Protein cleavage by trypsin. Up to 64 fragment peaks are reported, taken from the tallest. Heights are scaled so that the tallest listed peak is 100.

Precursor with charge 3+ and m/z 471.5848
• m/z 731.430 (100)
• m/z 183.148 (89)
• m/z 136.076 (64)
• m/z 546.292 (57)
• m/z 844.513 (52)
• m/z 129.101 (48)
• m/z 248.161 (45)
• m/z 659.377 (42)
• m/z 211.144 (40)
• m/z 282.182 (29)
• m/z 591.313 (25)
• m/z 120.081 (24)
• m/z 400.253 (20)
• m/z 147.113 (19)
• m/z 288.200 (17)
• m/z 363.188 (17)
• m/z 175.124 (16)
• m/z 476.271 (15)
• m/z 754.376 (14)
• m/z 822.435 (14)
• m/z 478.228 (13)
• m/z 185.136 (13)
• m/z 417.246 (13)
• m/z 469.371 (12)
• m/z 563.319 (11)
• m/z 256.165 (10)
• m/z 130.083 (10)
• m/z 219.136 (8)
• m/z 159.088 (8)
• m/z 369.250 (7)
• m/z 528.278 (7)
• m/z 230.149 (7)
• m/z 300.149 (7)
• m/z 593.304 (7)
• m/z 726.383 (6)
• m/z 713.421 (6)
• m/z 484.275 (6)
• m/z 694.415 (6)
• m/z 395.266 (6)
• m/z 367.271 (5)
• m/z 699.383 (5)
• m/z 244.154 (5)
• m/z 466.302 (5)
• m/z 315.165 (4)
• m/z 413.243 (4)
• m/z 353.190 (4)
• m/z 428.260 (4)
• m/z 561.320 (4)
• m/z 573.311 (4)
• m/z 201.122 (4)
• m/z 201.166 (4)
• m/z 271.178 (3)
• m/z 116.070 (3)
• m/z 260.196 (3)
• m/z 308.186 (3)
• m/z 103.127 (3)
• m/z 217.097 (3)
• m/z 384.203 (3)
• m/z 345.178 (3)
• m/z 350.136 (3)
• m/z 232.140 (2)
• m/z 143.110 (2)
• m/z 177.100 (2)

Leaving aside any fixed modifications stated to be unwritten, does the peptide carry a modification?
None.

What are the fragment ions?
[(288.200, "y2 +IR"), (417.246, "y3 +E"), (546.292, "y4 +E"), (659.377, "y5 +I"), (822.435, "y6 +Y"), (315.165, "b3 +KAD"), (478.228, "b4 +Y"), (591.313, "b5 +I"), (754.376, "b6 +Y"), (271.178, "y2-NH3"), (528.278, "y4-H2O"), (573.311, "b5-H2O"), (563.319, "a5"), (726.383, "a6"), (350.136, "int(ADY)"), (136.076, "immonium Y")]

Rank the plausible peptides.
KADYIYIEEIR (confidence 0.99)

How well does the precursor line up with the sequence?
That is an error of -1.5 ppm, since the calculated m/z is 471.5855.